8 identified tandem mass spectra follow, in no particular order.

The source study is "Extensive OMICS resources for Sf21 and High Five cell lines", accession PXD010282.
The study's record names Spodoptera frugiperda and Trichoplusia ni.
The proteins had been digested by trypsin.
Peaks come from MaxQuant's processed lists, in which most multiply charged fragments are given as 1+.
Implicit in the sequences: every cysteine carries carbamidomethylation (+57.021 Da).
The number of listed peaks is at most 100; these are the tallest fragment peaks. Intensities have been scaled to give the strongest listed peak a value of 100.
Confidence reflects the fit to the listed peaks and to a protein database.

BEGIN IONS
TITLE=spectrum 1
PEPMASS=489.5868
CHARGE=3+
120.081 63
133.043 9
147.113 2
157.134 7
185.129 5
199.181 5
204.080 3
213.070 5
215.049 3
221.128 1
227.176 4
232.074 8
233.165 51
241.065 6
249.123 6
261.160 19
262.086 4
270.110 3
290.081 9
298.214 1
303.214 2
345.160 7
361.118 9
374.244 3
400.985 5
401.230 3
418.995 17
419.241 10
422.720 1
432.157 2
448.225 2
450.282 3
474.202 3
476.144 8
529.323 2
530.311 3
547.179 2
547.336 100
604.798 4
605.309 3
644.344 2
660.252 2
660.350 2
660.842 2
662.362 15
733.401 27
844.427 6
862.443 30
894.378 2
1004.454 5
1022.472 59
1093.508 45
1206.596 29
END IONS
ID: FLLACEADPFRK, high, 99%
Bond coverage: 10 of 11; Taxon: Trichoplusia ni
Labelled peaks: y1 (147.113) | y2 (303.214) | y3 (450.282) | y4 (547.336) | y5 (662.362) | y6 (733.401) | y7 (862.443) | y8 (1022.472) | y9 (1093.508) | y10 (1206.596) | b2 (261.160) | b3 (374.244) | b5 (605.309) | y4-H2O (529.323) | y4-NH3 (530.311) | y7-H2O (844.427) | y7-H2O 2+ (422.720) | y8-H2O (1004.454) | a2 (233.165) | int LA-CO (157.134) | int LA (185.129) | int LL-CO (199.181) | int AC-CO (204.080) | int LL (227.176) | int AC (232.074) | int CE-CO (262.086) | int CE (290.081) | int LLA (298.214) | int LAC (345.160) | int ACE (361.118) | int PFR (401.230) | int ACEA (432.157) | int LACE (474.202) | int CEAD (476.144) | immonium F (120.081) | immonium C(cam) (133.043)

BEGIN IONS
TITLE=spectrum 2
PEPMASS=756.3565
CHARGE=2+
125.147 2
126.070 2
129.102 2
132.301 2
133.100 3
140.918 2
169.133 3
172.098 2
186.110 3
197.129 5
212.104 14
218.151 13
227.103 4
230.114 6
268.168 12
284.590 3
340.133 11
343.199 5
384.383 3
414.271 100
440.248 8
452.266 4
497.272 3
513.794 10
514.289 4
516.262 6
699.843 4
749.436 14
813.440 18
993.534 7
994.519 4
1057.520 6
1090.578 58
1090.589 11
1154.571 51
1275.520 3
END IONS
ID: EPMPPM[+15.9949]PSLPPM[+15.9949]R, fairly high, 90%
Bond coverage: 4 of 12
Labelled peaks: y4 (516.262) | y9 (1057.520) | y10 (1154.571) | b2 (227.103) | y4-CH4SO (452.266) | y7-CH4SO (749.436) | y10-CH4SO (1090.578) | b3-H2O (340.133)

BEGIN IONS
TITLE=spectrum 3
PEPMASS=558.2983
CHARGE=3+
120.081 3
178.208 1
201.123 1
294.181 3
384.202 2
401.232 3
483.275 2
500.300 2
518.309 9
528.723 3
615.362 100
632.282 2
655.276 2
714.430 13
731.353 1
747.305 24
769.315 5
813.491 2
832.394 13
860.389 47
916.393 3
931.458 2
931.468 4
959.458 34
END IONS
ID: VEHHEDLVVPFRVP, fairly high, 90%
Bond coverage: 6 of 13; Taxon: Spodoptera frugiperda
Labelled peaks: y4 (518.309) | y5 (615.362) | y6 (714.430) | y7 (813.491) | b5 (632.282) | b6 (747.305) | b7 (860.389) | b8 (959.458) | y4-H2O (500.300) | a2 (201.123) | a7 (832.394) | a8 (931.458) | int PFR (401.232) | immonium F (120.081)

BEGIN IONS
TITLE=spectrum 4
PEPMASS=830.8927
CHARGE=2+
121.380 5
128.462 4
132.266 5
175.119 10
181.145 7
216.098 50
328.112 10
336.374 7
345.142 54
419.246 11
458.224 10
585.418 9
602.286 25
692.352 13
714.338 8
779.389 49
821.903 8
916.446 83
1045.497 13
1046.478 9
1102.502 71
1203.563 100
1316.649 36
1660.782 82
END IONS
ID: TNELTGEHSCIMLR, high, 99%
Bond coverage: 10 of 13; Taxon: Trichoplusia ni
Labelled peaks: y1 (175.119) | y3 (419.246) | y5 (692.352) | y6 (779.389) | y7 (916.446) | y8 (1045.497) | y9 (1102.502) | y10 (1203.563) | y10 2+ (602.286) | y11 (1316.649) | b2 (216.098) | b3 (345.142) | b4 (458.224) | y12-H2O 2+ (714.338) | b3-NH3 (328.112) | precursor-H2O 2+ (821.903) | precursor (1660.782)

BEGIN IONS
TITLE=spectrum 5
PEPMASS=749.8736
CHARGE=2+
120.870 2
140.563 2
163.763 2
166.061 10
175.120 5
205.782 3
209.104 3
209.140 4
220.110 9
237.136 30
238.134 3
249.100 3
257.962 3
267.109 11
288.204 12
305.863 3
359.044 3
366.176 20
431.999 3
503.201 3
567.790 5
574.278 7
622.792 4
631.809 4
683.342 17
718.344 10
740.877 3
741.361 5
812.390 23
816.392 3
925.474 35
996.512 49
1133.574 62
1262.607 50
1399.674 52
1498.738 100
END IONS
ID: VHEHAIEHEEIR, high, 99%
Bond coverage: 9 of 11; Taxon: Trichoplusia ni
Labelled peaks: y1 (175.120) | y2 (288.204) | y5 (683.342) | y6 (812.390) | y7 (925.474) | y8 (996.512) | y9 (1133.574) | y10 (1262.607) | y10 2+ (631.809) | y11 (1399.674) | b2 (237.136) | b3 (366.176) | b5 (574.278) | b7 (816.392) | a2 (209.140) | precursor-H2O 2+ (740.877) | precursor-NH3 2+ (741.361) | precursor (1498.738) | int HA (209.104) | int HE-H2O (249.100) | int HE (267.109)

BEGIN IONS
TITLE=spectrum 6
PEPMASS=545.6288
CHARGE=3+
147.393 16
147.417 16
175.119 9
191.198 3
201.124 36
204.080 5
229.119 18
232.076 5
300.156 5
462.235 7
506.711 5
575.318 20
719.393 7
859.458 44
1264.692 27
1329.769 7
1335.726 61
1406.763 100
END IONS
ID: DLAAASRPAAHSAQLR, fairly high, 90%
Bond coverage: 4 of 15; Taxon: Trichoplusia ni
Labelled peaks: y1 (175.119) | y12 (1264.692) | y13 (1335.726) | y14 (1406.763) | b2 (229.119) | b3 (300.156) | a2 (201.124)

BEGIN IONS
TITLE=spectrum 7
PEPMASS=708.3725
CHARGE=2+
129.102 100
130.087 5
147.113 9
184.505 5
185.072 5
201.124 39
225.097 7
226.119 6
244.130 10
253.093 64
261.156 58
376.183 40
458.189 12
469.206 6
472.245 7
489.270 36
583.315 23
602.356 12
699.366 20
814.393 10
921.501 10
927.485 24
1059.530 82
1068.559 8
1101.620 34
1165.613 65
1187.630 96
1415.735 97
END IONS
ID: DIKDENVIIDNK, high, 99%
Bond coverage: 8 of 11
Labelled peaks: y1 (147.113) | y2 (261.156) | y3 (376.183) | y4 (489.270) | y5 (602.356) | y9 (1059.530) | y10 (1187.630) | b4 (472.245) | b7 (814.393) | b8 (927.485) | y1-H2O (129.102) | y1-NH3 (130.087) | y2-NH3 (244.130) | a2 (201.124) | precursor-H2O 2+ (699.366) | precursor (1415.735) | int DENV (458.189)

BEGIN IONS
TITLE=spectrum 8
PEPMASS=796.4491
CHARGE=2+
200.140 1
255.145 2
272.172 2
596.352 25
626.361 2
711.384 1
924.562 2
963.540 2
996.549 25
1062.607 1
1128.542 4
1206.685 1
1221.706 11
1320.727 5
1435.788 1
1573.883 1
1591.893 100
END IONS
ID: AALDAAVLRDPLNPR, fairly high, 90%
Bond coverage: 5 of 14; Taxon: Trichoplusia ni
Labelled peaks: y2 (272.172) | y5 (596.352) | y6 (711.384) | y11 (1221.706) | b10 (996.549) | b12 (1206.685) | b13 (1320.727) | y2-NH3 (255.145) | y8-NH3 (963.540) | y9-NH3 (1062.607) | precursor (1591.893)